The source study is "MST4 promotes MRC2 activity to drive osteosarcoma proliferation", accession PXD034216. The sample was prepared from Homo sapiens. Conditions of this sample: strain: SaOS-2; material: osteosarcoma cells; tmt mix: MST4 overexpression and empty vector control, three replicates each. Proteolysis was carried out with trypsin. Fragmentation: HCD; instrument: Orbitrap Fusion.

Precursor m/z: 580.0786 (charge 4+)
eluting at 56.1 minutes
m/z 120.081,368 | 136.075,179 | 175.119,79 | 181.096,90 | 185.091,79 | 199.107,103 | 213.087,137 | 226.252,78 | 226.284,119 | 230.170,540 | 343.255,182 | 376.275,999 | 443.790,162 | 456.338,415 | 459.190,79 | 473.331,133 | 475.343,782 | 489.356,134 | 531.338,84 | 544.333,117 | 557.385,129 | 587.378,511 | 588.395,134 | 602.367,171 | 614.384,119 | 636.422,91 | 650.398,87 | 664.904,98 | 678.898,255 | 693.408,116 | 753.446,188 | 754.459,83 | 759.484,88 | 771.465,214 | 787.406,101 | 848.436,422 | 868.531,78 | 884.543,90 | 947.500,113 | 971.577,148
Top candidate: [TMT6plex]-ILMPSLSPTMEEGNIVK[TMT6plex]
Certainty: 0.99
Other contenders: none
Mods: a TMT 6/10/11-plex tag on the N-terminus and a TMT 6/10/11-plex tag on K17; Elemental formula: C97[13C]8H179N21[15N]2O30S2; Share of listed intensity explained: 56%; Bond coverage: 9 of 16; From protein: Pyruvate dehydrogenase protein X component, mitochondrial (PDHX, O00330); Measured neutral mass: 2316.285 Da
Interpreted peaks:
int. PT-H2O: 181.096
int. PS: 185.091
int. PT: 199.107
whole tag: 230.170
b1: 343.255
y1: 376.275
b2: 456.338
int. PTME: 459.190
y2: 475.343
b3: 587.378
b5-H2O: 753.446
y5: 759.484
b5: 771.465
b6: 884.543
b7: 971.577